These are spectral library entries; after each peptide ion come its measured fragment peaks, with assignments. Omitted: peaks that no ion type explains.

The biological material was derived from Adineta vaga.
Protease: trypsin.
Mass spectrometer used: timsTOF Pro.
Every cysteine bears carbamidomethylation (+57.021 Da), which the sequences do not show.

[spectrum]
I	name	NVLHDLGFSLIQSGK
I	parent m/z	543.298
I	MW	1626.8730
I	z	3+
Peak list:
896.474[460] b8
879.479[106] y8
757.422[169] y14²⁺
749.395[643] b7
732.427[154] y7
732.371[152] b7-NH3
714.406[111] y7-H2O
675.354[131] b6-NH3
645.397[487] y6
579.294[195] b5
532.308[999] y5
515.283[96] y5-NH3
492.253[98] b9²⁺
483.741[149] b9-NH3²⁺
419.226[628] y4
Match confidence: 99%

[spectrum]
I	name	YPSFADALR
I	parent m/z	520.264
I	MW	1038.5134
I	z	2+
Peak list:
876.460[497] y8
779.407[999] y7
761.393[73] y7-H2O
692.375[314] y6
545.305[271] y5
518.227[21] internal PSFAD
474.269[89] y4
457.241[24] y4-NH3
403.198[19] internal PSFA
359.244[110] y3
348.156[28] b3
Match confidence: 99%

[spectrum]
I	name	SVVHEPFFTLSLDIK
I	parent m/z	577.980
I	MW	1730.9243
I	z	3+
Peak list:
1044.519[111] b9
1026.508[263] b9-H2O
943.466[327] b8
936.546[166] y8
915.477[82] a8
796.396[681] b7
789.471[901] y7
688.423[659] y6
670.409[61] y6-H2O
649.333[363] b6
575.342[999] y5
571.978[135] p-H2O³⁺
552.277[677] b5
542.300[39] y9²⁺
488.311[167] y4
463.225[40] b8-H2O²⁺
459.763[38] y8-H2O²⁺
423.233[160] b4
395.243[87] y7²⁺
375.225[77] y3
366.177[107] internal VHE
260.195[102] y2
Match confidence: 99%

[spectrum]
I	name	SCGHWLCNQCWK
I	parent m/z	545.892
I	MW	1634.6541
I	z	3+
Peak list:
1177.480[196] y8-NH3
1008.446[167] y7
901.341[401] b7
895.347[214] y6
878.325[561] y6-NH3
774.821[461] y11²⁺
766.308[151] y11-NH3²⁺
741.309[577] b6
735.324[999] y5
718.302[295] y5-NH3
686.299[290] y10-NH3²⁺
628.236[443] b5
621.283[297] y4
541.201[239] internal CGHW
493.224[500] y3
442.155[236] b4
381.170[434] internal GHW
333.194[124] y2
Match confidence: 99%

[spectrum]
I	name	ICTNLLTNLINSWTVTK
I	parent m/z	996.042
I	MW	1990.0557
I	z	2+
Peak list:
1991.064[999] p
1877.976[83] y16
1717.951[43] y15
1699.935[63] y15-H2O
1389.773[191] y12
1276.690[420] y11
1175.642[232] y10
1156.645[73] b10
1061.599[160] y9
1043.555[160] b9
948.516[296] y8
930.470[56] b8
913.447[47] b8-NH3
912.464[70] b8-H2O
835.433[338] y7
816.431[102] b7
798.416[39] b7-H2O
721.388[125] y6
715.383[271] b6
698.358[129] b6-NH3
687.385[112] a6
634.358[90] y5
602.297[514] b5
585.271[87] b5-NH3
574.300[161] a5
489.213[310] b4
471.202[96] b4-H2O
461.216[50] a4
448.278[165] y4
376.127[61] internal CTN
375.170[36] b3
347.230[47] y3
274.123[55] b2
262.087[41] internal CT
248.161[37] y2
Match confidence: 99%